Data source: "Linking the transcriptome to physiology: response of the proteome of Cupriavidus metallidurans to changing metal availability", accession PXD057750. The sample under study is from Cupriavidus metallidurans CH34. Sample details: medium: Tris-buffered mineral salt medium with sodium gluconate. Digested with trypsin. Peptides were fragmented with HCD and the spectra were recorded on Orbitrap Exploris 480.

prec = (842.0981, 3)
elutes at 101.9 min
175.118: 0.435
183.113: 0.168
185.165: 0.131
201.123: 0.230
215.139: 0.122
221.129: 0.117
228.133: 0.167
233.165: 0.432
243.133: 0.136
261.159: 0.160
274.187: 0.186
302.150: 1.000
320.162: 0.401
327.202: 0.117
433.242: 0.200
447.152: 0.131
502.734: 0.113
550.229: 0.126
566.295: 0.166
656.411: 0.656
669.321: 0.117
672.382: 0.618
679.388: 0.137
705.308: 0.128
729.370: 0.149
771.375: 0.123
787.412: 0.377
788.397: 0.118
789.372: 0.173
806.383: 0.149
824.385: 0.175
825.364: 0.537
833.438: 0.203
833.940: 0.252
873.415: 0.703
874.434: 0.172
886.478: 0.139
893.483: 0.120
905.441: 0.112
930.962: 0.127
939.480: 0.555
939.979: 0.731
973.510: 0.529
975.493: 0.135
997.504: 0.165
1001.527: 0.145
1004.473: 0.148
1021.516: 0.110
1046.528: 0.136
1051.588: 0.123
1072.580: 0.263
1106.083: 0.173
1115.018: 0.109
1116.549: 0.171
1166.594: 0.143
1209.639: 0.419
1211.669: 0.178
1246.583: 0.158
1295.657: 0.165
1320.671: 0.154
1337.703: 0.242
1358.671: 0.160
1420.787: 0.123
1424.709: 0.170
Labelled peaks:
- y_1 +R, 175.118
- y_6, 672.382
- y_7 +N(deam), 787.412
- y_8 +V, 886.478
- y_9 +S, 973.510
- y_10 +V, 1072.580
- y_11 +H, 1209.639
- y_12 +Q, 1337.703
- y_15²⁺ +NTI, 833.438
- y_17²⁺ +PD, 939.480
- y_19²⁺ +VD, 1046.528
- b_3 +ATF, 320.162
- b_4 +I, 433.242
- y_12-NH3, 1320.671
- y_17-NH3²⁺, 930.962
- b_3-H2O, 302.150
- b_22-H2O²⁺, 1166.594
- int LNV, 327.202
- int PDNTIQ, 669.321
- y_15²⁺ isotope, 833.940
- y_17²⁺ isotope, 939.979
Matches:
1. ATFIVDPDNTIQHVSVN(deam)NLNVGR: 0.95
Modified residues: deamidation on N17
Formula: C109H174N32O37
Error: +0.3 ppm
Matched intensity: 47%
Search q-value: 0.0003
Protein: Alkyl hydroperoxide reductase C (ahpC, Q1LLZ7)
Protein positions: 131-153
Species: Cupriavidus metallidurans
Measured neutral mass: 2523.272 Da